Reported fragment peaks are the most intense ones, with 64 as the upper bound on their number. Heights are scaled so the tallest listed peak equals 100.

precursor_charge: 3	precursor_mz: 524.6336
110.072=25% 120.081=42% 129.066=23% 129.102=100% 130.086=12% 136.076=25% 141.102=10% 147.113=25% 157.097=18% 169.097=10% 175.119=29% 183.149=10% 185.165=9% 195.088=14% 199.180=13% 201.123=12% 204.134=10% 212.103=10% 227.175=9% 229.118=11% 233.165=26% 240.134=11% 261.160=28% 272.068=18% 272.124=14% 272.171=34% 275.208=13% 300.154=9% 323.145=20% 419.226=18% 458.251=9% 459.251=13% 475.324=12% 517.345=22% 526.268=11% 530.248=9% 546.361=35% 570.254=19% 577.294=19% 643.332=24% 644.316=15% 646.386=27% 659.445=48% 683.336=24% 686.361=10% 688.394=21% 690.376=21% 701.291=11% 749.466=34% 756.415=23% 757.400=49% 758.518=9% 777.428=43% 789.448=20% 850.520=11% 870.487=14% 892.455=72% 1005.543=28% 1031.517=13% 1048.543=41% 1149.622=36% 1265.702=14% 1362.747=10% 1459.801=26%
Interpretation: LPAAASGDMVLATVKK [very likely]
Mods: none
Matched intensity: 21%
Organism: Nematostella vectensis
Residues whose order the peaks leave open: L1-D8, T13-V14
Ions assigned:
y1-H2O: 129.102
y1-NH3: 130.086
y1: 147.113
a2: 183.149
y2: 275.208
y4: 475.324
y5: 546.361
y6: 659.445
b8: 683.336
y7: 758.518

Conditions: The sample was taken from Nematostella vectensis. Proteins were proteolysed with trypsin. Instrument = Q Exactive. Fragment peaks have been charge-reduced to 1+ wherever their charge could be determined.